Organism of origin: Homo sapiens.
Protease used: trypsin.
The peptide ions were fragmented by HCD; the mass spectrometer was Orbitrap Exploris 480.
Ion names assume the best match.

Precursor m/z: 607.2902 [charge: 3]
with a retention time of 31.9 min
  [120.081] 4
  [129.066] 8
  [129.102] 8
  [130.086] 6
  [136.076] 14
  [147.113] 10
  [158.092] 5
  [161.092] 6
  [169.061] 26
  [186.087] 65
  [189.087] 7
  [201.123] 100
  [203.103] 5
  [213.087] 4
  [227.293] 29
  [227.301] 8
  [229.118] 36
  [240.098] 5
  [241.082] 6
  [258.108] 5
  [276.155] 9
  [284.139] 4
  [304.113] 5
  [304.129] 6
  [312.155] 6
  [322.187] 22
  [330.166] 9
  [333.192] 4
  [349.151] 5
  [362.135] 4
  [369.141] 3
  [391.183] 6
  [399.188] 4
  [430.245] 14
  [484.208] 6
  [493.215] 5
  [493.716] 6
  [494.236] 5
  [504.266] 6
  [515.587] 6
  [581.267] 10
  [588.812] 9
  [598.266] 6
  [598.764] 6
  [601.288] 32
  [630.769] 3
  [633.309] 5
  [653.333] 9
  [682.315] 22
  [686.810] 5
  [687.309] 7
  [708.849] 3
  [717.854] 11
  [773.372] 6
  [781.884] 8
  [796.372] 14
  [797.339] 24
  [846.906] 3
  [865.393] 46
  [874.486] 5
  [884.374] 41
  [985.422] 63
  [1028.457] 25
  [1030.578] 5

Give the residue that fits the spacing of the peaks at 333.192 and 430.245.
A gap of 97.053 fits proline (P), residue mass 97.053.

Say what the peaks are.
147.113 → y1 +K
333.192 → y2 +W
430.245 → y3 +P
588.812 → y9++
653.333 → y10++ +E
717.854 → y11++ +E
781.884 → y12++ +Q
258.108 → b2 +QE
129.102 → y1-H2O
130.086 → y1-NH3
708.849 → y11-H2O++
773.372 → y12-NH3++
240.098 → b2-H2O
241.082 → b2-NH3
369.141 → b3-NH3
686.810 → b11-H2O++
601.288 → p-H2O+++
136.076 → imm Y
687.309 → b11-H2O++ isotope

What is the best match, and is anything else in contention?
QEQEEYQREGIPWK
Estimated probability: 99%
Probable second peptide in the scan: DITSDTSGDFR (2+, m/z 607.27): b2 229.118, y2 322.187, b3 330.166, y4 494.236, y5 581.267, y6 682.315, y7 797.339, y8 884.374, y9 985.422